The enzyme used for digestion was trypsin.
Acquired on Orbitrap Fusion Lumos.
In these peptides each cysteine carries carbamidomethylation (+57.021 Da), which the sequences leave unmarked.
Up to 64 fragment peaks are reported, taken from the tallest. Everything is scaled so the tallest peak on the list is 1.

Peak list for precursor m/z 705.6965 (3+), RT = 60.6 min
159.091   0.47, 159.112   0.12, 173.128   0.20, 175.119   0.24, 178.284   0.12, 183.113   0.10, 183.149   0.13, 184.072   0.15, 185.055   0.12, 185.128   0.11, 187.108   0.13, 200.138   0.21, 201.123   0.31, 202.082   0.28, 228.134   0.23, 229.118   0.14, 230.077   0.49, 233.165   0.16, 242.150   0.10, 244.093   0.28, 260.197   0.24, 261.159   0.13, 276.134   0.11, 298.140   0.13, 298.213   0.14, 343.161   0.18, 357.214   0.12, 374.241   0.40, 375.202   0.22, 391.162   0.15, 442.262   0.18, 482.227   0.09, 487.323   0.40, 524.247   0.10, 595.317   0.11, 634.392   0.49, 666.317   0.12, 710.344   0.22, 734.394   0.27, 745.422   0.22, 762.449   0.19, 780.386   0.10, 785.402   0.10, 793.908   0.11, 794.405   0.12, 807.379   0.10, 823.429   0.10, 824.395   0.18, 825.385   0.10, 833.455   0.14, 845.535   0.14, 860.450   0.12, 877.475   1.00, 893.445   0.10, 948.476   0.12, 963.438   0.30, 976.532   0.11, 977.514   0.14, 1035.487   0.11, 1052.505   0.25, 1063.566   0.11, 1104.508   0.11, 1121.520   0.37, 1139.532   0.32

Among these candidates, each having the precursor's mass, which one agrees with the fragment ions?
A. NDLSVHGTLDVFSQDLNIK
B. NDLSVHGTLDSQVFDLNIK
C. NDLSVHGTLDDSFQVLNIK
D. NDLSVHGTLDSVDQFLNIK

NDLSVHGTLDSVDQFLNIK, option D. Tally of matched b and y ions: 10 for A, 12 for B, 10 for C and 15 for D.

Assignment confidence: very high, 99%
Fragment matches: y7 877.475 | y5 634.392 | b2 230.077 | y4 487.323 | y3 374.241 | b11-H2O 1121.520 | b11 1139.532 | internal LS 201.123 | a2 202.082 | internal DQ 244.093 | b10 1052.505 | y2 260.197 | internal LN 228.134 | y6-NH3 745.422 | internal FLN 375.202 | internal LN-CO 200.138 | internal LS-CO 173.128 | y6 762.449 | b8 824.395 | b3 343.161 | internal FL-CO 233.165 | internal DQF 391.162 | internal DL 229.118 | internal FL 261.159 | internal SV 187.108 | internal SV-CO 159.112 | y14++ M+1 794.405 | y3-NH3 357.214 | y7-NH3 860.450 | b6 666.317 | internal QF 276.134 | y9 1063.566 | b10-NH3 1035.487 | y8 976.532 | y14++ 793.908 | internal LS-H2O 183.113 | y14-NH3++ 785.402